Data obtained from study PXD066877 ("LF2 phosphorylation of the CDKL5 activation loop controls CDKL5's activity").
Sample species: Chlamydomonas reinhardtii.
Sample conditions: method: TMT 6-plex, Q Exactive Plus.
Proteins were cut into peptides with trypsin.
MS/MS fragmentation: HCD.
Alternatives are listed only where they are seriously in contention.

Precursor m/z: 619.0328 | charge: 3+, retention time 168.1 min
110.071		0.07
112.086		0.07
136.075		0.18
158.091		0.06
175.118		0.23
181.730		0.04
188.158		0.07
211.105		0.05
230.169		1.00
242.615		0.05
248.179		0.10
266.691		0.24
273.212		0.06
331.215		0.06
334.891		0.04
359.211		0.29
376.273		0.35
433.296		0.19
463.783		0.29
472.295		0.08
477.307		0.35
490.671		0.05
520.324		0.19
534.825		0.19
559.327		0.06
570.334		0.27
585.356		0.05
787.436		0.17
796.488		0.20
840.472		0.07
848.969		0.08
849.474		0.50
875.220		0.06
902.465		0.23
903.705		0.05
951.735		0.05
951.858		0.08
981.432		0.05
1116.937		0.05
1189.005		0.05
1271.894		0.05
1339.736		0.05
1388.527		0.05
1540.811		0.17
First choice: (+229.16)-EISLDDYK(+229.16)GK(+229.16)
How sure: 0.99
Modified residues: a TMT 6/10/11-plex tag on the N-terminus, a TMT 6/10/11-plex tag on K8 and a TMT 6/10/11-plex tag on K10; Formula: C75[13C]12H142N15[15N]3O25; Monoisotopic mass: 1854.0707 Da; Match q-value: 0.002; Protein: Peroxiredoxin (CHLRE_02g114600v5, A8I2V3); Residues: 24-33; Observed mass: 1854.077 Da
Peaks accounted for:
110.071		0.07 unknown
112.086		0.07 unknown
136.075		0.18 imm. Y
158.091		0.06 unknown
175.118		0.23 unknown
181.730		0.04 unknown
188.158		0.07 unknown
211.105		0.05 unknown
230.169		1.00 whole tag
242.615		0.05 unknown
248.179		0.10 unknown
266.691		0.24 unknown
273.212		0.06 unknown
331.215		0.06 a1
334.891		0.04 unknown
359.211		0.29 b1
376.273		0.35 y1
433.296		0.19 y2
463.783		0.29 unknown
472.295		0.08 b2
477.307		0.35 y4++
490.671		0.05 unknown
520.324		0.19 unknown
534.825		0.19 y5++
559.327		0.06 b3
570.334		0.27 unknown
585.356		0.05 unknown
787.436		0.17 b5
796.488		0.20 unknown
840.472		0.07 unknown
848.969		0.08 unknown
849.474		0.50 unknown
875.220		0.06 unknown
902.465		0.23 b6
903.705		0.05 unknown
951.735		0.05 unknown
951.858		0.08 unknown
981.432		0.05 unknown
1116.937		0.05 unknown
1189.005		0.05 unknown
1271.894		0.05 unknown
1339.736		0.05 unknown
1388.527		0.05 unknown
1540.811		0.17 unknown